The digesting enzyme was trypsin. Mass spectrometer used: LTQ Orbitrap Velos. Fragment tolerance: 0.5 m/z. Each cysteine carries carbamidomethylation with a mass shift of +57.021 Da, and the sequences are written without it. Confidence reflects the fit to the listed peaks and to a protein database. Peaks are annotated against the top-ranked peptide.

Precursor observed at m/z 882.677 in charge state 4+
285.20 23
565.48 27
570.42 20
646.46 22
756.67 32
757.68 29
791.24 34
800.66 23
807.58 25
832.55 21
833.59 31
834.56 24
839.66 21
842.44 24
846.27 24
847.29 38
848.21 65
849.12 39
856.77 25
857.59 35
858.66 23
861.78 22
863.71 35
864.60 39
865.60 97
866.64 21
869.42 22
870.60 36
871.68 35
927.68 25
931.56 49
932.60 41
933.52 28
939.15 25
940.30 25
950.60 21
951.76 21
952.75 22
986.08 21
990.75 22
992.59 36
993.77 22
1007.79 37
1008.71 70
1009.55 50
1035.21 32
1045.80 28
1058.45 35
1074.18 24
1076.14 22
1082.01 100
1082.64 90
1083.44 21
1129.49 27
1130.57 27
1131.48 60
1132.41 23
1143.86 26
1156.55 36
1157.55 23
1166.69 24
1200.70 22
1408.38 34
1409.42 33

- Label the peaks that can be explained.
  992.59: y(8)
1129.49: y(9)
565.48: y(9)++
1008.71: y(17)++
1074.18: y(18)++
791.24: y(20)+++
869.42: y(22)+++
1408.38: y(24)++
939.15: y(24)+++
1058.45: y(28)+++
1082.01: y(29)+++
285.20: b(2)
927.68: b(17)++
1143.86: b(21)++
800.66: b(22)+++
1045.80: b(28)+++
846.27: b(23)+++ or y(7)-NH3
993.77: y(8) iso1

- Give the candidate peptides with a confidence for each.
  HFAATGKPLFSSHMIDLSEESLHENIEICSK, almost certain